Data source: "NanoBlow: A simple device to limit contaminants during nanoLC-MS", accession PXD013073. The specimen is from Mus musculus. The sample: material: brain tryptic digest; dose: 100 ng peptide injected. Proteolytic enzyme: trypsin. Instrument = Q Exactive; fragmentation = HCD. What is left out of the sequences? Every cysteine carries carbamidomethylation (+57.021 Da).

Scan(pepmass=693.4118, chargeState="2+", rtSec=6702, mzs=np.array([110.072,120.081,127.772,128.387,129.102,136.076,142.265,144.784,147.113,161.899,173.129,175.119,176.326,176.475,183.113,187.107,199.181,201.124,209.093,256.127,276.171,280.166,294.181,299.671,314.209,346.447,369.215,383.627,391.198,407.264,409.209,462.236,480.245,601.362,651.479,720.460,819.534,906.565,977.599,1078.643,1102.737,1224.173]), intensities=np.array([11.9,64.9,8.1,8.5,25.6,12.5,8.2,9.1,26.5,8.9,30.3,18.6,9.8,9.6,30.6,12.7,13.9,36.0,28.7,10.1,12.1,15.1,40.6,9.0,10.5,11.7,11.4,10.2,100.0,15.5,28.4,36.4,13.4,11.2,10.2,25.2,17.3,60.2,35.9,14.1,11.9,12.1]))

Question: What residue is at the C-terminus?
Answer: It is lysine (K).

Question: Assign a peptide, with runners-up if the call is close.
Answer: (pyro)-QPVTASVSLLIFK, very strong, 99%

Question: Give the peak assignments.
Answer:
- y1, 147.11
- y2, 294.18
- y3, 407.26
- y6, 720.46
- y7, 819.53
- y8, 906.57
- y9, 977.60
- y10, 1078.64
- b2, 209.09
- b4, 409.21
- b5, 480.25
- y1-H2O, 129.10
- y2-H2O, 276.17
- b4-H2O, 391.20
- b5-H2O, 462.24
- a3, 280.17
- int VT-CO, 173.13
- int VT-H2O, 183.11
- int SV, 187.11
- int VT, 201.12
- int SLL, 314.21
- int PVTA, 369.22
- Imm-F, 120.08

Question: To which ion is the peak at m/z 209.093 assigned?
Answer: m/z 209.093 is identified as b2, representing the first 2 residues (QP), charge 1+.

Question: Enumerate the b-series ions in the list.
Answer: b2, b4 and b5.

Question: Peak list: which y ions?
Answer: y1, y2, y3, y6, y7, y8, y9 and y10.

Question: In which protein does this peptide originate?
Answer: Enoyl-[acyl-carrier-protein] reductase, mitochondrial (Mecr, Q9DCS3), residues 291 to 303.